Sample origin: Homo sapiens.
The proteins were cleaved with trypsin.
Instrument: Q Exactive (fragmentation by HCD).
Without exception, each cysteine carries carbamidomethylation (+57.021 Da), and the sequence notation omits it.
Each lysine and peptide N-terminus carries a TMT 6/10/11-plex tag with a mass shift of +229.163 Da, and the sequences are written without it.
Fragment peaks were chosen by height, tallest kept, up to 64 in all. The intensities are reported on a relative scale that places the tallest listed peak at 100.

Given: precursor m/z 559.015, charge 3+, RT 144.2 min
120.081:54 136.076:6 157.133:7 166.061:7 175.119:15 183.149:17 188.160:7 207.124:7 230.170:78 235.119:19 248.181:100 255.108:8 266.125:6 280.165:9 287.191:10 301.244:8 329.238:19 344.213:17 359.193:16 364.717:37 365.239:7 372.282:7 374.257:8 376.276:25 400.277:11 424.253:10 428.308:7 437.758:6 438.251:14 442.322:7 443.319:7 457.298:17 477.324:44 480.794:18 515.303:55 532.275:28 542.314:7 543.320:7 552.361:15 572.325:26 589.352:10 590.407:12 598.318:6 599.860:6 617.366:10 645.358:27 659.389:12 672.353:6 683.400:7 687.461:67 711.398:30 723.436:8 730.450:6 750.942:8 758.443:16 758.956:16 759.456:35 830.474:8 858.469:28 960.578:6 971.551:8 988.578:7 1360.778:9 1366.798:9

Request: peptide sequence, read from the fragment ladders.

The precursor at m/z 559.015 with charge 3+ has a neutral mass of 1674.023 Da.

From a start of water plus a proton (19.018), the y ions read from the C-terminal end:
y1 376.276: +357.258 = K(+229.16)
y2 477.324: +101.048 = T
y3 590.407: +113.083 = L/I
y4 687.461: +97.054 = P
From the final y ion to the whole peptide (MH+): 987.57 = a gap, left open

The b-ion series, read from the N-terminus, with a start of 1.007 (one proton):
b1 344.213: +343.206 = N with the terminal +229.16
b2 457.298: +113.085 = L/I
b3 572.325: +115.027 = D
b? 988.578: +416.253 = a gap, left open

So far the sequence reads NLD(416.253 Da)PLTK, with masses in place of the unread parts. L = Leu or Ile.

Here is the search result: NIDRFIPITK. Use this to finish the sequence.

416.253: RFI, 416.254 by calculation
The peptide's calculated mass is 1674.023 Da.

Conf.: near certain
Fragment annotation:
y1+	376.28
y2+	477.32
y3+	590.41
y4+	687.46
y7++	552.36
b1+	344.21
b2+	457.30
b3+	572.33
b4++	364.72
b5++	438.25
b6+	988.58
b7++	543.32
b8++	599.86
y3-NH3++	287.19
b4-NH3+	711.40
b5-NH3+	858.47
b6-NH3+	971.55
a6+	960.58
immonium F	120.08
tag ion	230.17